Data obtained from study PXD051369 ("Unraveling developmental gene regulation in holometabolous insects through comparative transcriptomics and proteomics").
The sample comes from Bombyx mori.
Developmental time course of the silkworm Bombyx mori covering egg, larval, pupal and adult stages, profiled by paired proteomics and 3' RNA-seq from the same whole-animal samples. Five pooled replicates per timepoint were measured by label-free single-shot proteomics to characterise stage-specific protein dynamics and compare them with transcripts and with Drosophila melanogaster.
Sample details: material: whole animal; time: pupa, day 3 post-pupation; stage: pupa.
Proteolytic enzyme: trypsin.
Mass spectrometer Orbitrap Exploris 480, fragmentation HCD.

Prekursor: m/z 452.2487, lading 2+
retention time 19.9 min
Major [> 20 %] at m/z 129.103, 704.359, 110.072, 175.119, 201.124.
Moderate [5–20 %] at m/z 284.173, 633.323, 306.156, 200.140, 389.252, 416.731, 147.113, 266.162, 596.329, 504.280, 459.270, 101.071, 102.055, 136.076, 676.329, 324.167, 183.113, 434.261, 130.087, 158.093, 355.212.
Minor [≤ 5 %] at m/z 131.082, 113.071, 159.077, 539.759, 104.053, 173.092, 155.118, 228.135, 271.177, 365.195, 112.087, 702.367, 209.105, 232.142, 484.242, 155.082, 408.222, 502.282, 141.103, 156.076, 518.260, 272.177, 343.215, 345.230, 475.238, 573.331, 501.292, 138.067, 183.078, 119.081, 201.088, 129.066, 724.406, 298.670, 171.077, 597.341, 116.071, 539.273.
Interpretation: AKAEDTLR, high, 99%
Molecular formula: C37H66N12O14; Theoretical neutral mass: 902.4821 Da; Error: +0.8 ppm; Explained intensity: 33%; Backbone bonds with an ion: 6 of 7; Species: Bombyx mori
Fragment assignments: 704.359 is y6 | 175.119 is y1 | 633.323 is y5 | 200.140 is b2 | 389.252 is y3 | 416.731 is y7^2 | 504.280 is y4 | 102.055 is imm E | 183.113 is b2-NH3 | 158.093 is y1-NH3 | 271.177 is b3 | 365.195 is b7^2 | 112.087 is imm R-NH3 | 408.222 is y7-NH3^2